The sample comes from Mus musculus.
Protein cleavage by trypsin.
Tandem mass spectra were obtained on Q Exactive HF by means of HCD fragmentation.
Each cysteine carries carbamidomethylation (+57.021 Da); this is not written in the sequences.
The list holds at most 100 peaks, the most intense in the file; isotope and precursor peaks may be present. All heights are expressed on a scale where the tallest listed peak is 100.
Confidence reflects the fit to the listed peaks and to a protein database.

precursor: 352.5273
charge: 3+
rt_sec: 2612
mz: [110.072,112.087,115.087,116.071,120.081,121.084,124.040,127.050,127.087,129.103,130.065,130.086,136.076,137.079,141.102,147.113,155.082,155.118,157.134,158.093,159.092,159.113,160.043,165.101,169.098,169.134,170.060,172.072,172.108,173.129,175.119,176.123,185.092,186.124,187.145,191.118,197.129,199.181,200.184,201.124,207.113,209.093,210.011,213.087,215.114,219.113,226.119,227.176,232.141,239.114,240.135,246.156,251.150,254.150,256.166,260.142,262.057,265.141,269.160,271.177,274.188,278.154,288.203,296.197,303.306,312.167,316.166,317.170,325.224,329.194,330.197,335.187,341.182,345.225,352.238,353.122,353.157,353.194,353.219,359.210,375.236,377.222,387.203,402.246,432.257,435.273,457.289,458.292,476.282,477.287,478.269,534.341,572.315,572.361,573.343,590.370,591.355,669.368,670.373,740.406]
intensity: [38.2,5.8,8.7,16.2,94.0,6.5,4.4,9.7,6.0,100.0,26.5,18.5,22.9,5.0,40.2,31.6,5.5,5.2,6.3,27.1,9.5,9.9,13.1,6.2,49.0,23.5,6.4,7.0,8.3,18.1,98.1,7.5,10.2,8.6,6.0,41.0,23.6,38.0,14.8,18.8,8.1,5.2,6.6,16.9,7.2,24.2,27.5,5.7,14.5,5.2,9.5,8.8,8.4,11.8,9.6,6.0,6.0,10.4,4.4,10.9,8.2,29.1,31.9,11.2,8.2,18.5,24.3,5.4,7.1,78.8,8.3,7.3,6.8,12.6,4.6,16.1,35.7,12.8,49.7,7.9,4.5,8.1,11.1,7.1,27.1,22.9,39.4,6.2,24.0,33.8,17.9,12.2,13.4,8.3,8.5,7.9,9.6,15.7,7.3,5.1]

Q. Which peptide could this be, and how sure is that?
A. PAFAPDKPGR [99%]

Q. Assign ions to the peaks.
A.
  112.087 imm R-NH3
  120.081 imm F
  121.084 imm F M+1
  141.102 a2
  158.093 y1-NH3
  165.101 y3²⁺
  169.098 b2
  175.119 y1
  176.123 y1 M+1
  215.114 y2-NH3
  232.141 y2
  312.167 y3-NH3
  316.166 b3
  317.170 b3 M+1
  329.194 y3
  330.197 y3 M+1
  335.187 y6²⁺
  341.182 PDK internal
  359.210 a4
  387.203 b4
  457.289 y4
  458.292 y4 M+1
  572.315 y5
  669.368 y6
  670.373 y6 M+1
  740.406 y7

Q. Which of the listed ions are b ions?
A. b2, b3 and b4.

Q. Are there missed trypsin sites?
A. The peptide contains none.

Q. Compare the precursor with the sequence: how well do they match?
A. The calculated value is m/z 352.5259, and the resulting error is +3.9 ppm.